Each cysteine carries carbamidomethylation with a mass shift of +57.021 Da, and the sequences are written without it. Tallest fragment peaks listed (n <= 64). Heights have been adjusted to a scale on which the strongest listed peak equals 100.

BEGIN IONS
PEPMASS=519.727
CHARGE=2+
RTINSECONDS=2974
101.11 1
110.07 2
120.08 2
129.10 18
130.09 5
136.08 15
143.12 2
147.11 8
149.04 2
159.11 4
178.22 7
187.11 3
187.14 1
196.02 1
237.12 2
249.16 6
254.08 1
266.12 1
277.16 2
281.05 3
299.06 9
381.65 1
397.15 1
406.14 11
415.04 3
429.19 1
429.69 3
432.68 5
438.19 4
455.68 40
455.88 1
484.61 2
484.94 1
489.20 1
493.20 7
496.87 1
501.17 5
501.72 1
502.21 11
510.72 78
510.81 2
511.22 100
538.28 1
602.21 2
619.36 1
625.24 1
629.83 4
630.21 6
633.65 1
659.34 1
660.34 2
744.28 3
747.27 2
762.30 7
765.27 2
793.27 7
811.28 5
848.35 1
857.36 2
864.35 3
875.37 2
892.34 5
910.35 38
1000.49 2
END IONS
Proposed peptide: YLGEEYVK + a calcium ion in place of two protons (+37.947 Da) (site open)
Est. probability: 90%
Neutral mass: 1037.439 Da
What each peak is: 147.11 [y1], 538.28 [y4], 762.30 [y6], 381.65 [y6 2+], 875.37 [y7], 438.19 [y7 2+], 277.16 [b2], 501.17 [b4], 630.21 [b5], 793.27 [b6], 892.34 [b7], 129.10 [y1-H2O], 130.09 [y1-NH3], 744.28 [y6-H2O], 857.36 [y7-H2O], 429.19 [y7-H2O 2+], 429.69 [y7-NH3 2+], 249.16 [a2], 864.35 [a7], 510.72 [prec-H2O 2+], 511.22 [prec-NH3 2+], 101.11 [imm. K], 136.08 [imm. Y]

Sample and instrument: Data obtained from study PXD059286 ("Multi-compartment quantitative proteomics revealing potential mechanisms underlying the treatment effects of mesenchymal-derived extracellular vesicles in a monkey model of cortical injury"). The sample comes from Macaca mulatta. The sample: material: depleted plasma; health: cortical injury of primary motor cortex; time: 14 days after injury (before second infusion). The proteins underwent trypsin digestion. Run on Orbitrap Fusion Lumos, fragmented with HCD.